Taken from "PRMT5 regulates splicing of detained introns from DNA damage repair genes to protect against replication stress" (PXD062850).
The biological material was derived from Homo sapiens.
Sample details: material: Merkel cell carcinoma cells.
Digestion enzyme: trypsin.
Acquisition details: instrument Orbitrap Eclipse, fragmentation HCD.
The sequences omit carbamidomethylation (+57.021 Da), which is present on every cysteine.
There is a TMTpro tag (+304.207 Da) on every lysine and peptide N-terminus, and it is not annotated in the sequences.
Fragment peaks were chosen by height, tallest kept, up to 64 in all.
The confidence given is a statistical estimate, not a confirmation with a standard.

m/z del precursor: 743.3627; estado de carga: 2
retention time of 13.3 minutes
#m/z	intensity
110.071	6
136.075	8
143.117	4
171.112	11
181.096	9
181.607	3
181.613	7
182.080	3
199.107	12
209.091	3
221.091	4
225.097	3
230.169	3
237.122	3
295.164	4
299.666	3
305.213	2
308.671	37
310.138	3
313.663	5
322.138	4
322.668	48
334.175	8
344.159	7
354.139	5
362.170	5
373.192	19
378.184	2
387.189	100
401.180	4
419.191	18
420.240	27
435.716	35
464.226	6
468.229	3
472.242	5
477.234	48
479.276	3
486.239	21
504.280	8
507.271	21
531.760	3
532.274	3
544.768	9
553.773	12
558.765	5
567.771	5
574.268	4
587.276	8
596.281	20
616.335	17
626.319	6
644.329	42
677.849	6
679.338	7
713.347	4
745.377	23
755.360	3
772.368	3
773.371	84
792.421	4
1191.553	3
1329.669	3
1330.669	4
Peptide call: DSHEPTYGIY
Conf.: secure
Molecular formula: C61[13C]7H97N13[15N]2O22; Monoisotopic mass: 1484.7108 Da; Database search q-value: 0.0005; Protein match: Large ribosomal subunit protein mL38 (MRPL38, Q96DV4); Taxon: Homo sapiens; Measured neutral mass: 1484.711 Da; Order not shown by the fragments: none
Peak labels:
b4	773.371
b6-H2O++	477.234
b3	644.329
b5++	435.716
b1	420.240
a4	745.377
b6++	486.239
b2	507.271
b8++	596.281
int. PTYG	419.191
a3	616.335
int. PT	199.107
int. GI	171.112
int. PT-H2O	181.096
y3-H2O	334.175
Y immonium	136.075
b8-H2O++	587.276
int. PTY-H2O	344.159
H immonium	110.071
b3-H2O	626.319
b7-H2O++	558.765
b7++	567.771
int. SHE	354.139
int. PTY	362.170
int. YG	221.091
int. TYG	322.138
int. GI-CO	143.117
y6	713.347
y2	295.164
a2	479.276
int. PTYGI	532.274
int. SH	225.097
b8	1191.553
y1	182.080
b4-H2O	755.360
cleaved tag	305.213